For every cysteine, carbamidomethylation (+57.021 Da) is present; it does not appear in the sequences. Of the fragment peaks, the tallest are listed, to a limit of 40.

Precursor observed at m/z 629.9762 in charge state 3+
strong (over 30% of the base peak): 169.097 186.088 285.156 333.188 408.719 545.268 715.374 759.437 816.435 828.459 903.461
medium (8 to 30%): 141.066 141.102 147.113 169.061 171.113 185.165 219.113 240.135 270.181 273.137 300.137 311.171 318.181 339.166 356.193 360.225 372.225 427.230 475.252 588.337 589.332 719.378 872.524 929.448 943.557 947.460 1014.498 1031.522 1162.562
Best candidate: ANVAAPAMMQSPMLDAAAK - high, 99%
Modified residues: none
Formula: C79H134N22O25S3
Precursor error: +0.8 ppm
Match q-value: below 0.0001
Protein: Allergen V5/Tpx-1 family protein (Pden_2580, A1B573)
Neutral mass: 1886.907 Da
Order not fixed by the main ion series: A1-N2, P6-M8
Peaks accounted for: 141.10 -> int AP-CO, 147.11 -> y1, 169.06 -> b2-NH3, 169.10 -> int AP, 186.09 -> b2, 240.14 -> int AAP, 285.16 -> b3, 300.14 -> int PAM, 311.17 -> int AAPA, 339.17 -> b4-NH3, 356.19 -> b4, 360.23 -> y4, 408.72 -> y8^2, 427.23 -> b5, 475.25 -> y5, 588.34 -> y6, 719.38 -> y7, 816.44 -> y8, 903.46 -> y9, 1014.50 -> y10-NH3, 1031.52 -> y10, 1162.56 -> y11
Further peaks fit a co-eluting peptide: VAFALGLSGAQVK, 2+, precursor 630.87. Ions: 171.11 -> b2, 318.18 -> b3, 589.33 -> y6, 759.44 -> b8, 872.52 -> y9, 943.56 -> y10

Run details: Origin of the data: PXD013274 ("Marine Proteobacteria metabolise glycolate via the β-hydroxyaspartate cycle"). organism=Paracoccus denitrificans PD1222. Recorded for this sample: strain: PD1222; material: cells; time: mid-exponential phase; extract: SDS lysate, tryptic peptides (SP3). The digest was prepared with trypsin. Source instrument: Q Exactive.